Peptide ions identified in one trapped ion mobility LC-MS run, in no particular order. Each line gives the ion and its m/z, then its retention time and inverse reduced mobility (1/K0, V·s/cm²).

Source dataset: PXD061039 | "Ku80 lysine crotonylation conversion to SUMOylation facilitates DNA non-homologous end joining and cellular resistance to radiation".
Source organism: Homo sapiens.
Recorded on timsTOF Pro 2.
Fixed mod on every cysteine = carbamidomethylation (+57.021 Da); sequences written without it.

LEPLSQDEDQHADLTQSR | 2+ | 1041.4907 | 21.1 min | 1.187
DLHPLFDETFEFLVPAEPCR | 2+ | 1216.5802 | 83.4 min | 1.302
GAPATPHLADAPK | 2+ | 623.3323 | 10.2 min | 1.006
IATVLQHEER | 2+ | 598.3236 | 7.8 min | 0.959
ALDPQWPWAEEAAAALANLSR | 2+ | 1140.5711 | 88.0 min | 1.271
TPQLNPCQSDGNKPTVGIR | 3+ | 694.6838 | 20.8 min | 0.921
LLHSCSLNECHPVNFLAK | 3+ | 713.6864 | 30.4 min | 0.976
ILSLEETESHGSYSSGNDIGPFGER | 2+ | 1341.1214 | 46.3 min | 1.335
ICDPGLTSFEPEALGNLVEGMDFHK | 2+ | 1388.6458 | 80.6 min | 1.350
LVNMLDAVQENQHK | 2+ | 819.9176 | 31.4 min | 1.131
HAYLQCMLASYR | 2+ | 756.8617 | 34.1 min | 1.032
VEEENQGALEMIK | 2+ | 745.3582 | 29.1 min | 1.001
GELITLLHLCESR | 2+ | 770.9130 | 53.1 min | 1.082